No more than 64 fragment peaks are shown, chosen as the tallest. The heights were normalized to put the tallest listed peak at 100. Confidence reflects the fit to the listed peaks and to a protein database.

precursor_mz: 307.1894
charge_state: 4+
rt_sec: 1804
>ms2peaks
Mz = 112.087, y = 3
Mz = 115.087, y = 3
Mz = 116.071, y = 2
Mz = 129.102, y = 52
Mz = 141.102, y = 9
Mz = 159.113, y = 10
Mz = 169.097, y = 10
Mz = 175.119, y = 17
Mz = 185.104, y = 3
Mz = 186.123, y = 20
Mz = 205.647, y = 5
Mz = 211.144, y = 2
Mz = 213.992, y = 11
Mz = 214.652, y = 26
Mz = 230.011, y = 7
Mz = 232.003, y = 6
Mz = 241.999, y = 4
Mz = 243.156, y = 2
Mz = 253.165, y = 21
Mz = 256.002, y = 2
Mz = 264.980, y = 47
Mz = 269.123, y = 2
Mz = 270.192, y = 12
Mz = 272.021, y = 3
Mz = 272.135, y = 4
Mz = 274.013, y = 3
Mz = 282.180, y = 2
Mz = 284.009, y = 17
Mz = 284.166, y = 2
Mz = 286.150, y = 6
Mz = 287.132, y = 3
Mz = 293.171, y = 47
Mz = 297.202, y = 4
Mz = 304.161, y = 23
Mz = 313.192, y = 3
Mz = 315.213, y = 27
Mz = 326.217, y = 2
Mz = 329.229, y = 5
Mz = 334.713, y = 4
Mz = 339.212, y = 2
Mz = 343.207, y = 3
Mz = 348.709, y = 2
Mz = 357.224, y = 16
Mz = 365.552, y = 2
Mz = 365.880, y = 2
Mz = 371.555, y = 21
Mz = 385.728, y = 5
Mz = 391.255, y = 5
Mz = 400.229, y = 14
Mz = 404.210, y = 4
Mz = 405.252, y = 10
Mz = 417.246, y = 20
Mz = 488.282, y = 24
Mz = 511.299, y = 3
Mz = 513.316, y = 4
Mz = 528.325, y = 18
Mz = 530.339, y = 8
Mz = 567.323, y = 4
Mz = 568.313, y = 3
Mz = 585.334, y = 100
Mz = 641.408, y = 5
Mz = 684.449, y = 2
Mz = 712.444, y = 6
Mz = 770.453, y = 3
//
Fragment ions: 585.33 = y(5) | 293.17 = y(5)^2 | 488.28 = y(4) | 304.16 = y(2) | 253.17 = b(2)-NH3 | 371.56 = y(10)^3 | 186.12 = int GK | 417.25 = y(3) | 175.12 = y(1) | 357.22 = b(3) | 400.23 = int RSVG | 270.19 = b(2) | 169.10 = int PA | 405.25 = b(8)^2 | 141.10 = int PA-CO | 286.15 = y(2)-H2O | 385.73 = y(7)^2 | 641.41 = b(6) | 329.23 = a(3) | 567.32 = y(5)-H2O | 513.32 = b(5) | 287.13 = y(2)-NH3 | 568.31 = y(5)-NH3 | 343.21 = int RSV | 770.45 = y(7) | 112.09 = immonium R-NH3 | 284.17 = y(5)-H2O^2 | 339.21 = b(3)-H2O | 282.18 = int PAL | 348.71 = y(6)-NH3^2
Ranked matches:
1. IRSVGKPALER (confidence 99%)
Molecular formula: C53H96N18O15; Theoretical neutral mass: 1224.7303 Da; Precursor error: -1.4 ppm; Residues whose order the peaks leave open: none

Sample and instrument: Organism(s): Homo sapiens. The enzyme used for digestion was trypsin. Fragmentation was done with HCD.